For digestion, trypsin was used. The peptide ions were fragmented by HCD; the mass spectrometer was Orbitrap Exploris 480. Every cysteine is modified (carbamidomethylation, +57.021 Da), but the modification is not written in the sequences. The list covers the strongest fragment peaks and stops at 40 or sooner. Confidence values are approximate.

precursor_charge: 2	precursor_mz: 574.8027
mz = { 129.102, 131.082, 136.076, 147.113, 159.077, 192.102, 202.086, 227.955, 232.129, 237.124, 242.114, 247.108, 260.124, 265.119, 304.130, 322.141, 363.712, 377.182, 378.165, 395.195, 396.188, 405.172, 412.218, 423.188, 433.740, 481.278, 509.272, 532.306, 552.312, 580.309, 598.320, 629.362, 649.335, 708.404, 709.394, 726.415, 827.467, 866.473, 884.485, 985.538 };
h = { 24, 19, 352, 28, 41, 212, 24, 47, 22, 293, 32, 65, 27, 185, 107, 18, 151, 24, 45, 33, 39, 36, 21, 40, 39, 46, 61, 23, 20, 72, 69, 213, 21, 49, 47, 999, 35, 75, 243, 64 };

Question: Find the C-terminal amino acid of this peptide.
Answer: Lysine (K).

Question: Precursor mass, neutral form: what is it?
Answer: It comes to 1147.591 Da, via (m/z − 1.00728) × 2.

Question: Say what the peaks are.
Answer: 726.415 y7, 136.076 immonium Y, 237.124 a2, 884.485 y9, 629.362 y6, 265.119 b2, 363.712 y7^2, 304.130 b3-H2O, 866.473 y9-H2O, 580.309 int PPSNLA, 247.108 b2-H2O, 985.538 y10, 509.272 int PPSNL, 708.404 y7-H2O, 709.394 y7-NH3, 159.077 int TG, 423.188 b4, 433.740 y9-H2O^2, 396.188 int PPSN, 827.467 y8, 395.195 a4, 242.114 int TGT-H2O, 147.113 y1, 260.124 int TGT, 129.102 y1-H2O, 532.306 y5, 412.218 int PSNL, 131.082 int TG-CO, 322.141 b3

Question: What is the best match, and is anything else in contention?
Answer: YTGTPPSNLAK
Confidence: 0.99

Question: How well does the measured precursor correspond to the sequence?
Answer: The m/z should be 574.8009 in theory, so the error is +3.1 ppm.